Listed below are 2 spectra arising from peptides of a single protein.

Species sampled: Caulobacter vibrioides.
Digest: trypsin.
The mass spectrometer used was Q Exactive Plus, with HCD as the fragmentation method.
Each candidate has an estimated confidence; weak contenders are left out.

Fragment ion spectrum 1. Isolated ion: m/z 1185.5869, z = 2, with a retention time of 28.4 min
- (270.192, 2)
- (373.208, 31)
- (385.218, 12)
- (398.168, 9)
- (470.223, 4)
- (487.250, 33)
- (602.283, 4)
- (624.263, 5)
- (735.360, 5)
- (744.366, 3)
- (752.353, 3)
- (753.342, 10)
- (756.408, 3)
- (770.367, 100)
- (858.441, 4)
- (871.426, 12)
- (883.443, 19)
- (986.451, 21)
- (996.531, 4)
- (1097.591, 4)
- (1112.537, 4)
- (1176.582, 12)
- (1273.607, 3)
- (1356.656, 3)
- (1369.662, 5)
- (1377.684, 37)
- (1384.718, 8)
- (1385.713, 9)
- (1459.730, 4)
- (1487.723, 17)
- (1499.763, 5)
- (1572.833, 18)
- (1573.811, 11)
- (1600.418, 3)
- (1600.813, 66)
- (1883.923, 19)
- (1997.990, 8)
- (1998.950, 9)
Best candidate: RIDENKDDSSITIIPADNPEK
Posterior probability: 0.90
What each peak is: 770.367: y7, 1600.813: b14, 487.250: y4, 373.208: y3, 986.451: b8, 1883.923: b17, 883.443: y8, 1487.723: b13, 871.426: b7, 385.218: b3, 1176.582: p-H2O^2, 753.342: y7-NH3, 398.168: int PADN, 1385.713: y13 M+1, 1384.718: y13, 1997.990: b18, 1499.763: y14, 735.360: b13-H2O^2, 624.263: int PADNPE, 996.531: y9, 1112.537: b20^2, 1459.730: a13, 1097.591: y10, 470.223: y4-NH3, 602.283: y5, 752.353: y7-H2O, 1273.607: b11, 1356.656: b12-H2O, 756.408: b6, 744.366: b13^2, 270.192: b2

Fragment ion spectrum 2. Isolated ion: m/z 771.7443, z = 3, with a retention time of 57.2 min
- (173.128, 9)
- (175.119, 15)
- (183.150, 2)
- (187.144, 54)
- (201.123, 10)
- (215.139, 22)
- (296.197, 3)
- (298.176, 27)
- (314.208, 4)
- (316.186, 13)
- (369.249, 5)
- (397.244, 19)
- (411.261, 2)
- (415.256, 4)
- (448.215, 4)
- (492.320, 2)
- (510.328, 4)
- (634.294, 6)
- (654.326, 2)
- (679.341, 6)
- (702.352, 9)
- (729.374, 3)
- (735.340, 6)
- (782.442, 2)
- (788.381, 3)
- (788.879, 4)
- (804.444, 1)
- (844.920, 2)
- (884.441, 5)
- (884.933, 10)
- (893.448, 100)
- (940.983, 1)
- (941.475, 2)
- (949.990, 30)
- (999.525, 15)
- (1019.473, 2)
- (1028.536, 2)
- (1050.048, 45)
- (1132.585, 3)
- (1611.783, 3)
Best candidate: TLTVLPLGDRDIANVTWASDR
Posterior probability: 0.99
What each peak is: 893.448: y16^2, 187.144: a2, 1050.048: y19^2, 949.990: y17^2, 298.176: b3-H2O, 215.139: b2, 397.244: b4-H2O, 175.119: y1, 999.525: y18^2, 316.186: b3, 201.123: int TV, 884.933: y16-NH3^2, 702.352: y12^2, 173.128: int TV-CO, 735.340: y6, 634.294: y5, 884.441: y16-H2O^2, 788.879: y14^2 M+1, 415.256: b4, 510.328: b5-H2O, 314.208: int LTV, 448.215: y4, 296.197: int LTV-H2O, 788.381: y14^2, 1132.585: y10, 411.261: int TVLP, 654.326: int PLGDRD, 844.920: y15^2, 941.475: y17-NH3^2, 940.983: y17-H2O^2

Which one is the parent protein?
Acylamino-acid-releasing enzyme (CCNA_03839, A0A0H3CEH6).

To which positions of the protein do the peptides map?
RIDENKDDSSITIIPADNPEK (60-80), TLTVLPLGDRDIANVTWASDR (81-101).

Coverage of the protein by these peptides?
covered=42; length=667 residues; coverage=6%